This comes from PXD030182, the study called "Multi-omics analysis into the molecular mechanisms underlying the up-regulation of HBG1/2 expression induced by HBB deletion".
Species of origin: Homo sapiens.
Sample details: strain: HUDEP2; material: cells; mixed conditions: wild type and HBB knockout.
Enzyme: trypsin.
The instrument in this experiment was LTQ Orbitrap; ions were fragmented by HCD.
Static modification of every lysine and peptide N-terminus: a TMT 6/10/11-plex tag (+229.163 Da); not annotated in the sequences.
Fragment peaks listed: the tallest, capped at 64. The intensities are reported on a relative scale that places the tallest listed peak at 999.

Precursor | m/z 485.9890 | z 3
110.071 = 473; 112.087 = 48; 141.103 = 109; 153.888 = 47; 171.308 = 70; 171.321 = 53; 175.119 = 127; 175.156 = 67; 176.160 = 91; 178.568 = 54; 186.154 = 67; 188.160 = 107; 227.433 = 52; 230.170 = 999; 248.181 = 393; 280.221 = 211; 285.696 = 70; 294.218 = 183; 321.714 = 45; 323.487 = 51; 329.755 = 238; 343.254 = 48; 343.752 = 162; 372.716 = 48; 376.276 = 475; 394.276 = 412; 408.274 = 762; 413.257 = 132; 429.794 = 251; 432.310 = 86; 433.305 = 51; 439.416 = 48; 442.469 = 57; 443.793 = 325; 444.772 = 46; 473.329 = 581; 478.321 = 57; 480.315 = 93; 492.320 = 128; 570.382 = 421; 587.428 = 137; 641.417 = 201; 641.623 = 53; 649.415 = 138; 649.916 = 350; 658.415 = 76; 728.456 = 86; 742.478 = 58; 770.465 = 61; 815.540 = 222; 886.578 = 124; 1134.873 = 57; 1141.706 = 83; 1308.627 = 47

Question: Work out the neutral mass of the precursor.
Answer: 1454.945 Da [(m/z − 1.00728) × 3].

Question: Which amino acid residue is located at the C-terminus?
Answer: The residue is lysine (K).

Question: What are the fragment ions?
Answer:
- 230.170: tag ion
- 408.274: b3^2
- 473.329: y2
- 376.276: y1
- 570.382: y3
- 443.793: b4^2
- 815.540: b3
- 641.417: y4
- 294.218: b1^2
- 343.752: b2^2
- 587.428: b1
- 492.320: b5^2
- 886.578: b4
- 480.315: parent-NH3^3
- 285.696: y3^2
- 770.465: y5

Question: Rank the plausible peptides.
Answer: KVEAPPK [0.99]

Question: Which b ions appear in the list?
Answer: b1, b2, b3, b4 and b5.

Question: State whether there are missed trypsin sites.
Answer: It contains 1, located after K1.